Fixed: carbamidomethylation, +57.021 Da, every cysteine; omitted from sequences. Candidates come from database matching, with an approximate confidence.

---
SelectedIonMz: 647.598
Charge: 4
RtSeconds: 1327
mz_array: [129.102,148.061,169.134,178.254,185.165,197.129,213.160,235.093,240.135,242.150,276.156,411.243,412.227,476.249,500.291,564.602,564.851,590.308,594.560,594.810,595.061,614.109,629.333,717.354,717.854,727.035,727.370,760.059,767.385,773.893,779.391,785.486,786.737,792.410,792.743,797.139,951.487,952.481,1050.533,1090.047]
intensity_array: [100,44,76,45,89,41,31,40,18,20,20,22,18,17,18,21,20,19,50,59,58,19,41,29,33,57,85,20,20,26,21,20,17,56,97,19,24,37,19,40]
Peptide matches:
1. VIPVTSTTNKITVQQGRTGNSEKE (confidence 90%)
Elemental formula: C108H187N33O40
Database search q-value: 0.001
From protein: Isoform 3 of Pre-mRNA 3'-end-processing factor FIP1 (FIP1L1, Q6UN15-3)
Residues: 186-209
Protein's organism: Homo sapiens
Precursor neutral mass: 2586.363 Da
Residues the ladder does not order: V1-I2, T5-K10, T12-E22
Annotated peaks: 148.06 y1; 185.17 a2; 213.16 b2; 276.16 y2; 594.56 y22 4+; 594.81 y22 4+ 13C; 595.06 y22 4+ 13C2; 717.35 y13 2+; 717.85 y13 2+ 13C; 727.04 y20 3+; 727.37 y20 3+ 13C; 760.06 y21 3+; 773.89 y14 2+; 792.41 y22 3+; 792.74 y22 3+ 13C; 1090.05 y20 2+

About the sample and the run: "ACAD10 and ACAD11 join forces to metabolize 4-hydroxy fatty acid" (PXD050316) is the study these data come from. The sample was taken from Homo sapiens. The sample: material: cell lysate affinity pull-down; extract: anti-HA pull-down. Enzyme: Glu-C. Fragmentation by HCD; spectra measured on Orbitrap Fusion Lumos.